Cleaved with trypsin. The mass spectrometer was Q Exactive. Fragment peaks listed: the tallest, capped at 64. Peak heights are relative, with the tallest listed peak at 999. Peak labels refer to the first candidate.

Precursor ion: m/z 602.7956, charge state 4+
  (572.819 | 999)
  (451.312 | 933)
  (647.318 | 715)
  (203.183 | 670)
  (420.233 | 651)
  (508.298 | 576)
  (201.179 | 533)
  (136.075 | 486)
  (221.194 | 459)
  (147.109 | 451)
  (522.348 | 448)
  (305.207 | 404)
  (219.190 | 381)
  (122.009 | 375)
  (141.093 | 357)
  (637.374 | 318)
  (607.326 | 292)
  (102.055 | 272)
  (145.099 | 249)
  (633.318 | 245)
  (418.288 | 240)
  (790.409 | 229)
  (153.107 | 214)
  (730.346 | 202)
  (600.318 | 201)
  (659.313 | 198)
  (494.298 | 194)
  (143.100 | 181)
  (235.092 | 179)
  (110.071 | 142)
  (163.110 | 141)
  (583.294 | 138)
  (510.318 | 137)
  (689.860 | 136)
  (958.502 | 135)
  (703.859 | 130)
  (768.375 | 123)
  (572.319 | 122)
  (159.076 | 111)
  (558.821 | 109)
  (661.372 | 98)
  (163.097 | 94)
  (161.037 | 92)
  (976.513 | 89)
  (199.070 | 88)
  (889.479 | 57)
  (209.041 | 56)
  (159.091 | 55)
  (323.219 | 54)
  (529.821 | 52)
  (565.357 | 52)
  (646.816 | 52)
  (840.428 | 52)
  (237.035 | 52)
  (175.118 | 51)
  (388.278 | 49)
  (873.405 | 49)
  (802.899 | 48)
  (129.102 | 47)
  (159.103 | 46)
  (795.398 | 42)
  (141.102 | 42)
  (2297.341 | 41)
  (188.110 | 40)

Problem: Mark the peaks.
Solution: y1 (451.31), y2 (522.35), y3 (637.37), y5 (873.41), b1 (420.23), b2 (583.29), b3(2+) (508.30), b4(2+) (572.82), b5(2+) (647.32), b6(2+) (703.86), b7(2+) (768.38), imm(E) (102.06), imm(Y) (136.08), tag ion (305.21)

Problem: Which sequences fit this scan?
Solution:
#1 (itraq8)-DYK(itraq8)EC(mmts)IESC(mmts)DAK(itraq8) (confident)